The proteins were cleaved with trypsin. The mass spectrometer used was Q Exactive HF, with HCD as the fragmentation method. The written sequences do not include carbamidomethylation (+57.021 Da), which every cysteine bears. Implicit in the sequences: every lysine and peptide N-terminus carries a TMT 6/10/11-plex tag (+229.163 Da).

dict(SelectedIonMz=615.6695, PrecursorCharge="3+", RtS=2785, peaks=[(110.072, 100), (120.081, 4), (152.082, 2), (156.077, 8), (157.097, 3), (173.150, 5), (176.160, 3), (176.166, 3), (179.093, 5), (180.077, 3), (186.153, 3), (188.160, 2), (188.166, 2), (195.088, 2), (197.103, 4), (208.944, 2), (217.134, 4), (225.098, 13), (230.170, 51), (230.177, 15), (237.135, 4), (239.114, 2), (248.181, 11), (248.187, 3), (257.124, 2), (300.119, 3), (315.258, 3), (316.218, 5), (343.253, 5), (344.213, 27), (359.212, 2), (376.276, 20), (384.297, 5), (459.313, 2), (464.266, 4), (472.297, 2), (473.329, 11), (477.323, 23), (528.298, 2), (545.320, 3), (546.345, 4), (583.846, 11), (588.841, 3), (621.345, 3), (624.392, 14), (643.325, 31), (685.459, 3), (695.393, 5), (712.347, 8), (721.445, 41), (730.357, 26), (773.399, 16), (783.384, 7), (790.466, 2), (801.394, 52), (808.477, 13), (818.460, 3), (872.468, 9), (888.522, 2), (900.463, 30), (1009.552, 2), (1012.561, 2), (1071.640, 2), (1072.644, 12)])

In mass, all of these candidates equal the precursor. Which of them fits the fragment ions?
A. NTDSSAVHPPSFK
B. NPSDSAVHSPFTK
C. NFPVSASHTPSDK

B, i.e. NPSDSAVHSPFTK.

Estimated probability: 0.99
Annotation: imm(H) (110.072) | b6 (801.394) | whole tag (230.170) | y4 (721.445) | b4 (643.325) | b7 (900.463) | b1 (344.213) | b5 (730.357) | y2 (477.323) | y1 (376.276) | a6 (773.399) | y3 (624.392) | internal HS (225.098) | y5 (808.477) | a7 (872.468) | b5-H2O (712.347) | b6-H2O (783.384) | a1 (316.218) | imm(F) (120.081) | internal HS-CO (197.103) | y6-H2O++ (464.266) | internal VH (237.135) | internal PSD (300.119) | b3 (528.298) | y5-H2O (790.466) | y2-H2O (459.313)